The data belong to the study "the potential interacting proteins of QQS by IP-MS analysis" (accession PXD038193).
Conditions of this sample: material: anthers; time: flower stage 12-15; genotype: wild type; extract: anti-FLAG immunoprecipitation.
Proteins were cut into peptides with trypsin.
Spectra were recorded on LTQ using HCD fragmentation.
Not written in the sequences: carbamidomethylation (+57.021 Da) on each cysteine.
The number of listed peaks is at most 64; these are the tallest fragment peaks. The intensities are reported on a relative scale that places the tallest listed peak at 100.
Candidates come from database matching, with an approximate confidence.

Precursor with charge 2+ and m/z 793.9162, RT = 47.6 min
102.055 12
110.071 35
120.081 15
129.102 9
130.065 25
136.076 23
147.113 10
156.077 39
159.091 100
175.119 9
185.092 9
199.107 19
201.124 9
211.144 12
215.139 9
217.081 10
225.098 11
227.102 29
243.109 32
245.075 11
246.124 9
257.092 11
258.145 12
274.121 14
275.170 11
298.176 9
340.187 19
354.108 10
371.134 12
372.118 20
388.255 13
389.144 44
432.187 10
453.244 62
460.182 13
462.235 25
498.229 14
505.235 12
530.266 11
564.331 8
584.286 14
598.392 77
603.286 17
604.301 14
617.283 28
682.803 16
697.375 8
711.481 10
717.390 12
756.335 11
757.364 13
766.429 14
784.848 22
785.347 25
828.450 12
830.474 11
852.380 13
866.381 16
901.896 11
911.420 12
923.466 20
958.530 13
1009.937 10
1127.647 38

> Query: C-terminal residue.
Lysine (K)

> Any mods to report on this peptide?
No, none to report.

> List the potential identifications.
WSDAPSTMIPIIQK
Conf.: secure, 99%

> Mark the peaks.
y1-H2O 129.10, y1 147.11, imm(W) 159.09, a2 246.12, y2-NH3 258.15, b2 274.12, y2 275.17, b3-H2O 371.13, y3 388.26, b3 389.14, a4 432.19, b4 460.18, internal PSTMI 530.27, y10++ 564.33, y5 598.39, y6 711.48, y10 1127.65

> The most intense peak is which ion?
What appears at m/z 159.091 is imm(W), namely the immonium ion of tryptophan.